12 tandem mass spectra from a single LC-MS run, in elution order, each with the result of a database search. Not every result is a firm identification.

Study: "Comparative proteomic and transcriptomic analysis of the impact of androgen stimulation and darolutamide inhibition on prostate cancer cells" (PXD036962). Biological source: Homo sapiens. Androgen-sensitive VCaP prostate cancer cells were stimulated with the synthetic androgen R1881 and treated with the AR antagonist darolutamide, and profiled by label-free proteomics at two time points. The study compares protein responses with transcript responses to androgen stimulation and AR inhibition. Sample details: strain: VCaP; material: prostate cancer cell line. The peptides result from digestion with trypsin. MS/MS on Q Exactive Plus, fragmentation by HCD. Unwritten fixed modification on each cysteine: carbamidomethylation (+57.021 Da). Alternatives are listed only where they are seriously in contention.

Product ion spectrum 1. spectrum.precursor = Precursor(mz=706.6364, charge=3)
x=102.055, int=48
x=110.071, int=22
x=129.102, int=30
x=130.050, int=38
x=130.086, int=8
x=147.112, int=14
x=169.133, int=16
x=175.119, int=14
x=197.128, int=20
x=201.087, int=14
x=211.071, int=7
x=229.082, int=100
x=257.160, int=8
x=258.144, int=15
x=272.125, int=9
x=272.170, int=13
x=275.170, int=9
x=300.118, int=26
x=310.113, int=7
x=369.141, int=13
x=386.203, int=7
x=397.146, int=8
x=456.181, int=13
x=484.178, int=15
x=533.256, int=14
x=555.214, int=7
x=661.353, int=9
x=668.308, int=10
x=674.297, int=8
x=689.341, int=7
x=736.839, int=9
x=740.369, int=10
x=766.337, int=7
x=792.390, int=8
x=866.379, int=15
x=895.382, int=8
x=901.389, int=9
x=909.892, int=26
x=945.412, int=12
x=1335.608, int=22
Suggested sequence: (fo)-AEASSGDHPTDTEMKEEQK
Confidence: highly likely
Fragment ions: 147.11 (y1+) | 275.17 (y2+) | 533.26 (y4+) | 661.35 (y5+) | 792.39 (y6+) | 1335.61 (y11+) | 668.31 (y11++) | 736.84 (y12++) | 866.38 (y15++) | 909.89 (y16++) | 945.41 (y17++) | 229.08 (b2+) | 300.12 (b3+) | 129.10 (y1-H2O+) | 130.09 (y1-NH3+) | 257.16 (y2-H2O+) | 258.14 (y2-NH3+) | 386.20 (y3-H2O+) | 211.07 (b2-H2O+) | 369.14 (b4-H2O+) | 201.09 (a2+) | 272.13 (a3+) | 310.11 (int. GDH) | 397.15 (int. SGDH) | 102.06 (E immonium) | 110.07 (H immonium)

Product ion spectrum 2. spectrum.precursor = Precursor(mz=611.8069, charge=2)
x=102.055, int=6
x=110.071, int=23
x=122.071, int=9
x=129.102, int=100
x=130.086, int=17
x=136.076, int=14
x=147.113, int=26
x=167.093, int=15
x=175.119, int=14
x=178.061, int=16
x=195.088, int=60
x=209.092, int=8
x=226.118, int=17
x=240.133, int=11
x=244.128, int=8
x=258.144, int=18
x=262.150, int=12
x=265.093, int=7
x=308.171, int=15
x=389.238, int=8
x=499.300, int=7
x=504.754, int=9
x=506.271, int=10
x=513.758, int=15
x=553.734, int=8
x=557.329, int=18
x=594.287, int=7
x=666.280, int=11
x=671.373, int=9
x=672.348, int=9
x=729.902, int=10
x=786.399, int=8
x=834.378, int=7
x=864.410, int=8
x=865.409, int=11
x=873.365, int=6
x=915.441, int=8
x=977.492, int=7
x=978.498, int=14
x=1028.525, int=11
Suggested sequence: GHLEN(deam)NPALEK
Confidence: more likely than not
Competing matches: GHLENN(deam)PALEK, less likely
Fragment ions for the first candidate: 147.11 (y1+) | 389.24 (y3+) | 557.33 (y5+) | 671.37 (y6+) | 786.40 (y7+) | 915.44 (y8+) | 1028.53 (y9+) | 195.09 (b2+) | 308.17 (b3+) | 666.28 (b6+) | 834.38 (b8+) | 129.10 (y1-H2O+) | 130.09 (y1-NH3+) | 258.14 (y2-H2O+) | 167.09 (a2+) | 102.06 (E immonium) | 110.07 (H immonium)

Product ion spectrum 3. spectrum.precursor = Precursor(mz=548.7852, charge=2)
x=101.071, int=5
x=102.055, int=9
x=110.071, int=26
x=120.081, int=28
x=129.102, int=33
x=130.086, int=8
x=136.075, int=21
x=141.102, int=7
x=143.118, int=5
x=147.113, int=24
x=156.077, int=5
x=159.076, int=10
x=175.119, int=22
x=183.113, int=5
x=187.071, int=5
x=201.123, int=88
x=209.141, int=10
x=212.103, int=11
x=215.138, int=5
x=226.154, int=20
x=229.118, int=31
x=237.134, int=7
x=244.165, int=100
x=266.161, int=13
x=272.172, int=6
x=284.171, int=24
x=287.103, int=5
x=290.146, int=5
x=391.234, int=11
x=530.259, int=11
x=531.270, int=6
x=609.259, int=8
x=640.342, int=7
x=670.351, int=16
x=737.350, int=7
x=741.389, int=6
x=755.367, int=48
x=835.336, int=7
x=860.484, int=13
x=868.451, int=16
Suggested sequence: DIIN(deam)GDAIHK
Confidence: almost certain
Fragment ions: 147.11 (y1+) | 284.17 (y2+) | 640.34 (y6+) | 755.37 (y7+) | 868.45 (y8+) | 229.12 (b2+) | 129.10 (y1-H2O+) | 130.09 (y1-NH3+) | 266.16 (y2-H2O+) | 737.35 (y7-H2O+) | 201.12 (a2+) | 159.08 (int. DA-CO) | 187.07 (int. DA) | 110.07 (H immonium)

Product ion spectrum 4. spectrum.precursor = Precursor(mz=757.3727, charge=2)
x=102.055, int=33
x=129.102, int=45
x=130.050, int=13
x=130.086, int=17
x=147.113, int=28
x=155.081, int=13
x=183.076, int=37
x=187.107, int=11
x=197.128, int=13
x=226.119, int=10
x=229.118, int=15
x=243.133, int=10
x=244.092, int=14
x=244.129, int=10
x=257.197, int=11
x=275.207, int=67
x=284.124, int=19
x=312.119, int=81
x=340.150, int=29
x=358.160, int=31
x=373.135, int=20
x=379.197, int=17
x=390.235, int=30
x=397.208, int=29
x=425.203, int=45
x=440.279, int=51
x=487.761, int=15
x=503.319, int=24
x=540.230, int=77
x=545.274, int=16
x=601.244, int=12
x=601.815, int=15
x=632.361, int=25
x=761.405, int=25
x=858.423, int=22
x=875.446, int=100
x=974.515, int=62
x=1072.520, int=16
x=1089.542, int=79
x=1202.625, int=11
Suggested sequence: E(-h2o)AELDVNEELDKK
Confidence: about even
Competing matches: EAE(-h2o)LDVNEELDKK, about even
Fragment ions for the first candidate: 147.11 (y1+) | 275.21 (y2+) | 390.24 (y3+) | 503.32 (y4+) | 632.36 (y5+) | 761.41 (y6+) | 875.45 (y7+) | 974.52 (y8+) | 487.76 (y8++) | 1089.54 (y9+) | 545.27 (y9++) | 1202.63 (y10+) | 601.82 (y10++) | 183.08 (b2+) | 312.12 (b3+) | 425.20 (b4+) | 540.23 (b5+) | 129.10 (y1-H2O+) | 130.09 (y1-NH3+) | 257.20 (y2-H2O+) | 858.42 (y7-NH3+) | 1072.52 (y9-NH3+) | 155.08 (a2+) | 284.12 (a3+) | 397.21 (a4+) | 229.12 (int. LD) | 243.13 (int. EL) | 244.09 (int. NE) | 244.13 (int. DK) | 340.15 (int. ELD-H2O) | 358.16 (int. ELD) | 373.14 (int. NEE) | 102.06 (E immonium)

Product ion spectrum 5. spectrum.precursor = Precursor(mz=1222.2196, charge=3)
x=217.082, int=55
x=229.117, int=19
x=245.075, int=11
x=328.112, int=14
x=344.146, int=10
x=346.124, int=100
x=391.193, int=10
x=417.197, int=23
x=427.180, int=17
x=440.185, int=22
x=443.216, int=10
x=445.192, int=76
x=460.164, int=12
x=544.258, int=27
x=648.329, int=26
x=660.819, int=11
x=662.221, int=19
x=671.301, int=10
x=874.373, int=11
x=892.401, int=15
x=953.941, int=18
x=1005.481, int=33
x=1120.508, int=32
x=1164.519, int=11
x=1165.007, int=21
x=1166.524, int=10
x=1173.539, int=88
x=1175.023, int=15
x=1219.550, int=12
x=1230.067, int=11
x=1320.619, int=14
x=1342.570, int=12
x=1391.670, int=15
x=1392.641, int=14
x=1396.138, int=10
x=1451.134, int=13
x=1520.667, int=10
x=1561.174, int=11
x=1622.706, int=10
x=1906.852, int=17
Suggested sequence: TDEVVSDQTDDIPGGNNPSTTEATVDLEDEKERS via the M+1 peak
Confidence: highly likely
Fragment ions: 391.19 (y3+) | 648.33 (y5+) | 892.40 (y7+) | 1005.48 (y8+) | 1120.51 (y9+) | 1320.62 (y11+) | 660.82 (y11++) | 1391.67 (y12+) | 1906.85 (y17+) | 953.94 (y17++) | 1173.54 (y22++) | 1230.07 (y23++) | 217.08 (b2+) | 346.12 (b3+) | 445.19 (b4+) | 544.26 (b5+) | 874.37 (b8+) | 1164.52 (y22-H2O++) | 1165.01 (y22-NH3++) | 1451.13 (y27-NH3++) | 328.11 (b3-H2O+) | 427.18 (b4-H2O+) | 417.20 (a4+) | 229.12 (int. EV) | 245.08 (int. DE) | 344.15 (int. DEV) | 440.19 (int. PGGNN) | 460.16 (int. DQTD)

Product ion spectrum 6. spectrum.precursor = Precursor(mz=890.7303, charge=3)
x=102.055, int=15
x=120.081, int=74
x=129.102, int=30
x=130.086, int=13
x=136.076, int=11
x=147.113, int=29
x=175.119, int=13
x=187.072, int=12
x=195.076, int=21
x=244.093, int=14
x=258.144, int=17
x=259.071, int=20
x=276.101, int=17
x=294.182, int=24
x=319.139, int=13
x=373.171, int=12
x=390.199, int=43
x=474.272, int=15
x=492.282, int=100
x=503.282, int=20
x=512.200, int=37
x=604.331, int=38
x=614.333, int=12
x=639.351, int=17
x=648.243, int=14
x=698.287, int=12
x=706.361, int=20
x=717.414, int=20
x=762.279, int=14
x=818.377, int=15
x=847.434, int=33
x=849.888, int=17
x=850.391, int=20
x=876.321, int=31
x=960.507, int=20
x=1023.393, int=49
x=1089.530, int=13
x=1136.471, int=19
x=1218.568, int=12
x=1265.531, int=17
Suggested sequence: RDNM(ox)NDNFLEGEEENELTLNEK via the M+1 peak
Confidence: almost certain
Fragment ions: 147.11 (y1+) | 390.20 (y3+) | 503.28 (y4+) | 604.33 (y5+) | 717.41 (y6+) | 960.51 (y8+) | 1089.53 (y9+) | 1218.57 (y10+) | 762.28 (b6+) | 876.32 (b7+) | 1023.39 (b8+) | 512.20 (b8++) | 1136.47 (b9+) | 1265.53 (b10+) | 129.10 (y1-H2O+) | 130.09 (y1-NH3+) | 258.14 (y2-H2O+) | 373.17 (y3-NH3+) | 698.29 (b6-CH4SO+) | 187.07 (int. EG) | 244.09 (int. EN) | 102.06 (E immonium) | 120.08 (F immonium)

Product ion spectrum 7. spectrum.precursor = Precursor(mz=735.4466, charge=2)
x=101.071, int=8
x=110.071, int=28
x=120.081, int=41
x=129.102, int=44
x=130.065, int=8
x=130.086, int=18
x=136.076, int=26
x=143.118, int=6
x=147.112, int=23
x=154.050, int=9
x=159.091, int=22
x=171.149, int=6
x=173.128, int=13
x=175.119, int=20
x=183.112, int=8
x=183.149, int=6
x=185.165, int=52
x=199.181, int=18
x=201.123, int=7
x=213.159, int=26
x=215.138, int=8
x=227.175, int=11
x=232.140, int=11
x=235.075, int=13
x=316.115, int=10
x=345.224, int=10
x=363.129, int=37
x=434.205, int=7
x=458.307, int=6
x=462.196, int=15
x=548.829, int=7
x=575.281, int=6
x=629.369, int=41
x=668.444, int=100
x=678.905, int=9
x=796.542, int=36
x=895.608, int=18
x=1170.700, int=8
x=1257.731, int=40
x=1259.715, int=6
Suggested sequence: LVSGW(diox)VKPIIIGR
Confidence: highly likely
Fragment ions: 175.12 (y1+) | 232.14 (y2+) | 345.22 (y3+) | 458.31 (y4+) | 668.44 (y6+) | 796.54 (y7+) | 895.61 (y8+) | 1170.70 (y10+) | 1257.73 (y11+) | 629.37 (y11++) | 678.91 (y12++) | 213.16 (b2+) | 575.28 (b5+) | 548.83 (y9-NH3++) | 185.17 (a2+) | 199.18 (int. II-CO) | 227.18 (int. II) | 363.13 (int. SGW(diox)) | 462.20 (int. VSGW(diox)) | 159.09 (W immonium)

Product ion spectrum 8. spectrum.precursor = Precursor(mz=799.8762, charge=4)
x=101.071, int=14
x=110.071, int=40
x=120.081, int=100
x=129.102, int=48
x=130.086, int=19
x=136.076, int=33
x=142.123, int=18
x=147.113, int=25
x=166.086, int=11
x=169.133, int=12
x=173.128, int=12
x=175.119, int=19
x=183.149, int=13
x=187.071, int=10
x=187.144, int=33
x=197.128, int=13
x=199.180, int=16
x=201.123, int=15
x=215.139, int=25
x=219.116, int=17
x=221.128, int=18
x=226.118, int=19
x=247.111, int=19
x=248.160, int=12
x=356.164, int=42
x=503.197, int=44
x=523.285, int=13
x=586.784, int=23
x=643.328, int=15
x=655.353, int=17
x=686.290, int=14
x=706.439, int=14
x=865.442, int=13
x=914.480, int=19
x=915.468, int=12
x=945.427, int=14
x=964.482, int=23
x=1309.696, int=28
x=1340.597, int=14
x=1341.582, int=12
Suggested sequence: LTFGESLM(ox)THAMTFTAVSEKDDQDGAFTK via the M+2 peak
Confidence: less likely
Competing matches: LTFGESLMTHAM(ox)TFTAVSEKDDQDGAFTK via the M+2 peak, less likely
Fragment ions for the first candidate: 147.11 (y1+) | 248.16 (y2+) | 523.29 (y5+) | 1340.60 (y12+) | 215.14 (b2+) | 129.10 (y1-H2O+) | 130.09 (y1-NH3+) | 197.13 (b2-H2O+) | 187.14 (a2+) | 101.07 (Q immonium) | 110.07 (H immonium) | 120.08 (F immonium)

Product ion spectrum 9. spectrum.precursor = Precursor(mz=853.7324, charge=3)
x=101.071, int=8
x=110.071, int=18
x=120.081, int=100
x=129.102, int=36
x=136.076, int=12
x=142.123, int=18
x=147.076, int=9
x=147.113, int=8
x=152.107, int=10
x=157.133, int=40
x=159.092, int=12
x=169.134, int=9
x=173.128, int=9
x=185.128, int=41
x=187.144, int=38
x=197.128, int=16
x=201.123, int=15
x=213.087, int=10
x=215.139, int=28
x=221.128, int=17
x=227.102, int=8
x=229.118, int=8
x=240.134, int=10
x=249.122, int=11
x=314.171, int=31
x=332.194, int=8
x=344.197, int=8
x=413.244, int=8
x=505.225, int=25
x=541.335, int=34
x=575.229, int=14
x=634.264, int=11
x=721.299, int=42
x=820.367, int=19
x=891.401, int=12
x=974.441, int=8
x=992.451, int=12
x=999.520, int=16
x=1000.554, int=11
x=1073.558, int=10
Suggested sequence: LTFGESLMTHAMTFTAVSEKDDQ
Confidence: highly likely
Fragment ions: 147.08 (y1+) | 505.23 (y4+) | 634.26 (y5+) | 721.30 (y6+) | 820.37 (y7+) | 891.40 (y8+) | 992.45 (y9+) | 215.14 (b2+) | 974.44 (y9-H2O+) | 197.13 (b2-H2O+) | 344.20 (b3-H2O+) | 187.14 (a2+) | 173.13 (int. SL-CO) | 201.12 (int. SL) | 221.13 (int. TF-CO) | 249.12 (int. TF) | 101.07 (Q immonium) | 110.07 (H immonium) | 120.08 (F immonium)

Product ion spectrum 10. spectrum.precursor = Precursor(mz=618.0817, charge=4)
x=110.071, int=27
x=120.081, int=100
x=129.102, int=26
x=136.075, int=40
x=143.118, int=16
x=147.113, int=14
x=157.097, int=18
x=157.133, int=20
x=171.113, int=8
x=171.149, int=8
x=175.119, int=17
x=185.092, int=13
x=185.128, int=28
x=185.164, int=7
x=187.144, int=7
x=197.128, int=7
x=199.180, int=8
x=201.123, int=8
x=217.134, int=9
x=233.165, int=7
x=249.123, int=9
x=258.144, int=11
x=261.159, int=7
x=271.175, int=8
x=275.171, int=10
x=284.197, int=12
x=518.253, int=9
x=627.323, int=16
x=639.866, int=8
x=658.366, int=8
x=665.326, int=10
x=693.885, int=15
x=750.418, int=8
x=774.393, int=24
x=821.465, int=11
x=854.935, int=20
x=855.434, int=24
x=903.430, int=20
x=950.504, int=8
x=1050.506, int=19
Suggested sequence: VLHNQLVLFHNAIAAYFAGN(deam)QK
Confidence: highly likely
Fragment ions: 147.11 (y1+) | 275.17 (y2+) | 518.25 (y5+) | 665.33 (y6+) | 658.37 (b11++) | 693.89 (b12++) | 821.47 (b15++) | 129.10 (y1-H2O+) | 258.14 (y2-NH3+) | 185.16 (a2+) | 157.13 (int. AI-CO) | 185.13 (int. AI) | 233.17 (int. LF-CO) | 261.16 (int. LF) | 110.07 (H immonium) | 120.08 (F immonium) | 136.08 (Y immonium)

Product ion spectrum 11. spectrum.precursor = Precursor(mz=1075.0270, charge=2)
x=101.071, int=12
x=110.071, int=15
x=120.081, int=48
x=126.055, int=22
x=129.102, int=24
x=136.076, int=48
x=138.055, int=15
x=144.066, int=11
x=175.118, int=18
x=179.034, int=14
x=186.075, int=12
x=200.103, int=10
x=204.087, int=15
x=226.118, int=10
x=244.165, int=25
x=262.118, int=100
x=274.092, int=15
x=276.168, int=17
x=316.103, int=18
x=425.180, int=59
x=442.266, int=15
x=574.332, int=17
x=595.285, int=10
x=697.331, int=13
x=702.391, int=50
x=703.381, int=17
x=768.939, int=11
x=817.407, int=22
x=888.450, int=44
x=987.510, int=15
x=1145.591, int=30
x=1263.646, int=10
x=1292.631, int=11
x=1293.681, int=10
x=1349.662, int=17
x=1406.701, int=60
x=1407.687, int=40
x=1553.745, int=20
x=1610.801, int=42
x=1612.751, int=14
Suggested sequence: FNYLGFGGFASVADQGQITR via the M+1 peak
Confidence: almost certain
Fragment ions: 175.12 (y1+) | 276.17 (y2+) | 574.33 (y5+) | 702.39 (y6+) | 817.41 (y7+) | 888.45 (y8+) | 987.51 (y9+) | 1145.59 (y11+) | 1349.66 (y13+) | 1406.70 (y14+) | 1553.75 (y15+) | 1610.80 (y16+) | 262.12 (b2+) | 425.18 (b3+) | 595.29 (b5+) | 101.07 (Q immonium) | 120.08 (F immonium) | 136.08 (Y immonium)

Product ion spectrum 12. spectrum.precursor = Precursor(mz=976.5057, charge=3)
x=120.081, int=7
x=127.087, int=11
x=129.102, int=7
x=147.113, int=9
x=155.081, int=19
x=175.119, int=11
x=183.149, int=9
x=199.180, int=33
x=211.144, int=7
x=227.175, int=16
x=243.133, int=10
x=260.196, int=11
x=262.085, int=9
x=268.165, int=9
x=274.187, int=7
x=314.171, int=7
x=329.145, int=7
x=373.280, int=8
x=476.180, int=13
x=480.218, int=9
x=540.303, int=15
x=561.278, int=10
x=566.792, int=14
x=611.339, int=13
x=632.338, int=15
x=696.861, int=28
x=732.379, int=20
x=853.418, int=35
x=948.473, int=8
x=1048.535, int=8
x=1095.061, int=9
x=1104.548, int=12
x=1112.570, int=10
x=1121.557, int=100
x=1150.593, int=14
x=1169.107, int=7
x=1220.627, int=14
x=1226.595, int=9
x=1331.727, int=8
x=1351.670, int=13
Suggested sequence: N(deam)HVQPYIPSILEALMVPTSQGFTEVR
Confidence: more likely than not
Competing matches: NHVQ(deam)PYIPSILEALMVPTSQGFTEVR, less likely
Fragment ions for the first candidate: 175.12 (y1+) | 274.19 (y2+) | 1121.56 (y10+) | 561.28 (y10++) | 1220.63 (y11+) | 1351.67 (y12+) | 480.22 (b4+) | 853.42 (b7+) | 1150.59 (b10+) | 632.34 (b11++) | 696.86 (b12++) | 732.38 (b13++) | 566.79 (b10-H2O++) | 183.15 (int. IP-CO) | 199.18 (int. IL-CO) | 211.14 (int. IP) | 227.18 (int. IL) | 243.13 (int. LE) | 314.17 (int. LEA) | 540.30 (int. PSILE) | 611.34 (int. PSILEA) | 120.08 (F immonium)